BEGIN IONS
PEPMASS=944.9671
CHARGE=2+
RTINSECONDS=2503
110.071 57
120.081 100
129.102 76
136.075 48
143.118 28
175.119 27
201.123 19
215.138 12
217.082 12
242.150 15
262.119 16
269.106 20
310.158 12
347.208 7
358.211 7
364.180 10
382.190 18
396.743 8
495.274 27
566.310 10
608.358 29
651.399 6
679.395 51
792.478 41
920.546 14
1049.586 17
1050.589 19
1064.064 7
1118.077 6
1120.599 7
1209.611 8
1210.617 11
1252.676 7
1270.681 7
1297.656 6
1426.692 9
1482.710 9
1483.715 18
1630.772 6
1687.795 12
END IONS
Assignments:
m/z 120.081: immonium F
m/z 110.071: immonium H
m/z 679.395: b6
m/z 792.478: b7
m/z 608.358: b5
m/z 495.274: b4
m/z 269.106: b2
m/z 1050.589: b9+i
m/z 382.190: b3
m/z 1049.586: b9
m/z 262.119: internal GFG
m/z 242.150: y3-H2O
m/z 920.546: b8
m/z 217.082: internal SE
m/z 1210.617: b10+i
m/z 364.180: b3-H2O
m/z 1482.710: b13
m/z 1209.611: b10
m/z 651.399: a6
What it could be:
  HMLLLAIQEC[Carbamidomethyl]SEGFGLA, firm, 99%
Modified residues: carbamidomethylation on C10
Chemical formula: C83H133N21O25S2
Calculated mass: 1887.9223 Da
Share of listed intensity explained: 59%
Cleavages seen: 10 of 16
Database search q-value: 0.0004
Protein match: E3 ubiquitin-protein ligase HUWE1 (HUWE1, Q7Z6Z7)

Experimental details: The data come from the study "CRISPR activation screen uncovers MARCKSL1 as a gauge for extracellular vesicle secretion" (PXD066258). The analysed material came from Homo sapiens. Protease used: trypsin. Acquired with HCD fragmentation.